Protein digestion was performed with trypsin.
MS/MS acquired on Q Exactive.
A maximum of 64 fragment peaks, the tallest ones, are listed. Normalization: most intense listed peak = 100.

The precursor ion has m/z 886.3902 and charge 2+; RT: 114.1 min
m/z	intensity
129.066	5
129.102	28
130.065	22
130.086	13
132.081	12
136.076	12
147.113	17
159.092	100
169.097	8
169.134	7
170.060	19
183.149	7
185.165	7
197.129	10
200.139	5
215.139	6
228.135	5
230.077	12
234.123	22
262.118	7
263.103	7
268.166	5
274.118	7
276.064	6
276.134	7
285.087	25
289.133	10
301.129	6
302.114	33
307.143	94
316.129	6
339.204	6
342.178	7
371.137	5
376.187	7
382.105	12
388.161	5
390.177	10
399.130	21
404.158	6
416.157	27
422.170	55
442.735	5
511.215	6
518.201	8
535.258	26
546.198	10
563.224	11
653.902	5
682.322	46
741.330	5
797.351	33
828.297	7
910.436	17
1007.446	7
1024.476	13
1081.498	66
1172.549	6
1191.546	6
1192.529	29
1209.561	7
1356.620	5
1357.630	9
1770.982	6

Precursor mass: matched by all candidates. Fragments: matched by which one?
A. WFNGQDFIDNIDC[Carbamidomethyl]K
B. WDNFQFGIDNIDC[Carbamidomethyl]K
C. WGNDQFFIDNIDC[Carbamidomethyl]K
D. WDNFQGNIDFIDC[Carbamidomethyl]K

The answer is WDNFQGNIDFIDC[Carbamidomethyl]K, option D.

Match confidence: 99%
Fragment annotation: {"129.102": "y_1-H2O", "130.086": "y_1-NH3", "147.113": "y_1", "159.092": "immonium W", "200.139": "int NI-CO", "228.135": "int NI", "230.077": "int DN", "234.123": "int NF-CO", "262.118": "int NF", "263.103": "int DF", "274.118": "a_2", "276.064": "int DC[Carbamidomethyl]", "276.134": "int FQ", "289.133": "y_2-H2O", "302.114": "b_2", "307.143": "y_2", "376.187": "int IDF", "388.161": "a_3", "390.177": "int NFQ", "399.130": "b_3-NH3", "404.158": "y_3-H2O", "416.157": "b_3", "422.170": "y_3", "535.258": "y_4", "546.198": "b_4-NH3", "563.224": "b_4", "682.322": "y_5", "797.351": "y_6", "910.436": "y_7", "1007.446": "y_8-NH3", "1024.476": "y_8", "1081.498": "y_9", "1191.546": "y_10-H2O", "1192.529": "y_10-NH3", "1209.561": "y_10", "1356.620": "y_11"}